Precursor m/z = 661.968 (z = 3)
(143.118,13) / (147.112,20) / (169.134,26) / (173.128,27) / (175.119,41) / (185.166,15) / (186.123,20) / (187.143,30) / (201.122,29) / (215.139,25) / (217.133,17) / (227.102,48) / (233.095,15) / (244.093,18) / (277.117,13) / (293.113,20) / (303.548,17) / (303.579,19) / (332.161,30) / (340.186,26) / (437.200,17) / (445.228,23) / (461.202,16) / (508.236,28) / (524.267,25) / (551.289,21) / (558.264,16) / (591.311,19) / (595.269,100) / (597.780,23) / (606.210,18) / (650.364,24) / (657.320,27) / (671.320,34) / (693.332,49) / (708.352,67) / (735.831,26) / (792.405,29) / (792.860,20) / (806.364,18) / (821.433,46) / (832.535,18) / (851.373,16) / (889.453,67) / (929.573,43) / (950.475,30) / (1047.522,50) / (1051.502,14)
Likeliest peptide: MEDTEPFSPELLSAMMR, 0.99
Chemical formula: C84H134N20O29S3
Matched intensity: 38%
Backbone bonds with an ion: 9 of 16
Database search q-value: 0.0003
Species: Bos taurus
Neutral mass: 1982.882 Da
Order taken from the database: M1-E5, P6-S8
Ions assigned: 175.119 y1; 233.095 a2; 332.161 int(PFS); 340.186 int(PEL); 437.200 y3; 461.202 int(EPFS); 508.236 y4; 524.267 y9^2; 595.269 y5; 606.210 b5; 708.352 y6; 821.433 y7; 950.475 y8; 1047.522 y9

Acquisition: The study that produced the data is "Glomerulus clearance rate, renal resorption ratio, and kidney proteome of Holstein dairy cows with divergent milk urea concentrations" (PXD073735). Sample organism: Bos taurus. Peptides were produced with trypsin as the protease. The instrument in this experiment was Q Exactive HF.